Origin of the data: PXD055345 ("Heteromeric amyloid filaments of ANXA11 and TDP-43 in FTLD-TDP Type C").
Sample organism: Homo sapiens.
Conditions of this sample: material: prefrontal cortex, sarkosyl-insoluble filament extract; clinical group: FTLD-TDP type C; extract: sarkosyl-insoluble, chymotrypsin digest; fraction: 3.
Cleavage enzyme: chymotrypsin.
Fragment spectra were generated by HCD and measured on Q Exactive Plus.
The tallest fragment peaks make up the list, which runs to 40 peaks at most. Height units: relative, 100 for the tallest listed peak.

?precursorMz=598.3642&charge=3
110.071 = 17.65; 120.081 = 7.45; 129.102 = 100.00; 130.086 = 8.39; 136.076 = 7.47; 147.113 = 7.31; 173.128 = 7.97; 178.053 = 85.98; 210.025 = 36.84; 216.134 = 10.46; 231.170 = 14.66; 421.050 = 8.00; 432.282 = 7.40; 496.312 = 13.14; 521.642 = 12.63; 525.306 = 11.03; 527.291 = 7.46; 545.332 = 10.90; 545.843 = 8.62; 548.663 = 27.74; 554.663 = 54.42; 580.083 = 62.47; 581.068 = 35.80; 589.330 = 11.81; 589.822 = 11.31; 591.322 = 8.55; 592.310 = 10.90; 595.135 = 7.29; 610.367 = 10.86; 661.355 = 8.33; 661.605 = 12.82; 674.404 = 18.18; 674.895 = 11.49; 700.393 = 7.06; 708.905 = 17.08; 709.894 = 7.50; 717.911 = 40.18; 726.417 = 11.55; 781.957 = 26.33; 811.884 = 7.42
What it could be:
1. HRIKKTVQVEQSKVL - 99%
Formula: C79H141N25O22
Matched intensity: 20%
Bond coverage: 6 of 14
Source protein: Septin-7 (SEPTIN7, Q16181)
Residues: 85-99
Protein's organism: Homo sapiens
Precursor neutral mass: 1792.071 Da
Termini: one end was not made by the enzyme
Stretches of unproven order: H1-V7, Q11-S12, V14-L15
Marked peaks:
110.071 = 17.65 Imm-H; 120.081 = 7.45 ?; 129.102 = 100.00 ?; 130.086 = 8.39 ?; 136.076 = 7.47 ?; 147.113 = 7.31 ?; 173.128 = 7.97 ?; 178.053 = 85.98 ?; 210.025 = 36.84 ?; 216.134 = 10.46 ?; 231.170 = 14.66 y2; 421.050 = 8.00 ?; 432.282 = 7.40 b7(2+); 496.312 = 13.14 b8(2+); 521.642 = 12.63 ?; 525.306 = 11.03 ?; 527.291 = 7.46 ?; 545.332 = 10.90 ?; 545.843 = 8.62 b9(2+); 548.663 = 27.74 ?; 554.663 = 54.42 ?; 580.083 = 62.47 ?; 581.068 = 35.80 ?; 589.330 = 11.81 ?; 589.822 = 11.31 ?; 591.322 = 8.55 ?; 592.310 = 10.90 ?; 595.135 = 7.29 ?; 610.367 = 10.86 b10(2+); 661.355 = 8.33 ?; 661.605 = 12.82 ?; 674.404 = 18.18 ?; 674.895 = 11.49 ?; 700.393 = 7.06 ?; 708.905 = 17.08 b12-H2O(2+); 709.894 = 7.50 ?; 717.911 = 40.18 b12(2+); 726.417 = 11.55 ?; 781.957 = 26.33 b13(2+); 811.884 = 7.42 ?